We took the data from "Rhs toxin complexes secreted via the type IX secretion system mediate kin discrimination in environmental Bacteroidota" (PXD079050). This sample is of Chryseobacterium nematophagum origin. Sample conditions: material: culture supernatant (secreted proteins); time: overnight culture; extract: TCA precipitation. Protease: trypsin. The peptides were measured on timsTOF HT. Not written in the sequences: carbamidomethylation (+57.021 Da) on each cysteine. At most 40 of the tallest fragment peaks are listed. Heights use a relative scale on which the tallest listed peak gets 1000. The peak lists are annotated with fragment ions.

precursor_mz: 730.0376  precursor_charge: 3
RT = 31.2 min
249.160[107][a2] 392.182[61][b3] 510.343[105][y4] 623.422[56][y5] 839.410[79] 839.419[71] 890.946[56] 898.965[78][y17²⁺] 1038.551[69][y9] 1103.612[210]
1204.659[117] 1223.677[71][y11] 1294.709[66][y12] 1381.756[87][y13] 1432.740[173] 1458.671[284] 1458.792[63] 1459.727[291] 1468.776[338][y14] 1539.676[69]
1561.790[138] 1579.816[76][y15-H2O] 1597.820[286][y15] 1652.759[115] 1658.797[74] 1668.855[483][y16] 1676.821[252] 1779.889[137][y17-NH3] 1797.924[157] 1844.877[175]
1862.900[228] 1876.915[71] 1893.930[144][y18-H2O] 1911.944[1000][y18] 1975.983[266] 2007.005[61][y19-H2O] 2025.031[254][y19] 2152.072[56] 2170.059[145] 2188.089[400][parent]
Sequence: YLDQAESSAGKDNGEIHLLK, 0.99
Elemental formula: C94H150N26O34; Theoretical neutral mass: 2187.0808 Da; Share of listed intensity explained: 56%; Cleavages seen: 12 of 19; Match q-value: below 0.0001; Source protein: Tetratricopeptide repeat protein (D1632_02205, A0A3M7LGY9); Taxon: Chryseobacterium nematophagum; Order not fixed by the main ion series: G10-K11, D12-E15, H17-K20